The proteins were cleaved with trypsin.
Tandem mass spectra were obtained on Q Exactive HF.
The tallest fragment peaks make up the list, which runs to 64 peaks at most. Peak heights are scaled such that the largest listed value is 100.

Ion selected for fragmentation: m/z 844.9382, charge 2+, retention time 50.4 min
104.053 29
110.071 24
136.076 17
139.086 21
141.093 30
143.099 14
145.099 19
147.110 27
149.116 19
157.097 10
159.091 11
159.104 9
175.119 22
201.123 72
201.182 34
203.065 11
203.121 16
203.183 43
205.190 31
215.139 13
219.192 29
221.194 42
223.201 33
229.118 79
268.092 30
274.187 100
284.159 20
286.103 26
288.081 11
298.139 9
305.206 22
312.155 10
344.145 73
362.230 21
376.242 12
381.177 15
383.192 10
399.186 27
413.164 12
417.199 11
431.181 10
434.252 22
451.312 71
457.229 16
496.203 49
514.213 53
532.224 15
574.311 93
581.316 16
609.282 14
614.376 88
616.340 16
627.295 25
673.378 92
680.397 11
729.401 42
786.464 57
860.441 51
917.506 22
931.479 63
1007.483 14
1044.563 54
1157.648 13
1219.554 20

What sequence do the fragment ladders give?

In neutral form, the 2+ precursor at m/z 844.9382 has a mass of 1687.862 Da.

Take water plus a proton (19.018) as the start and read the y series from the C-terminus:
y1 451.312: +432.294 = K(+304.21)
y2 614.376: +163.064 = Y
y3 729.401: +115.025 = D
y4 860.441: +131.040 = M
y5 931.479: +71.038 = A
y6 1044.563: +113.084 = L/I
y7 1157.648: +113.085 = L/I
Between the last y ion and the whole peptide (MH+): 531.22 = a gap, not read here

b ions in order from the N-terminus, measured from a proton (1.007):
b2 229.118: +228.111 = a gap (could be D + L/I, or E + V, or M + P, in either order)
b3 344.145: +115.027 = D
b4 431.181: +87.036 = S
b5 532.224: +101.043 = T

Putting the steps together: [gap 228.111]DSTLLAMDYK[iTRAQ8plex]. This is not a full sequence. Leu and Ile weigh the same, so both are written L.

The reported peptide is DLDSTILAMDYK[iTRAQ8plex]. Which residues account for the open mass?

228.111: DL, 228.111 by calculation
Its calculated mass is 1687.865 Da, and the precursor gives 1687.862.

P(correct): 99%
Interpreted peaks: 104.053 Imm-M; 136.076 Imm-Y; 201.123 a2; 203.065 internal DS; 215.139 internal TI; 229.118 b2; 344.145 b3; 413.164 b4-H2O; 417.199 internal LDST; 431.181 b4; 451.312 y1; 514.213 b5-H2O; 532.224 b5; 614.376 y2; 627.295 b6-H2O; 673.378 y9++; 729.401 y3; 860.441 y4; 931.479 y5; 1044.563 y6; 1157.648 y7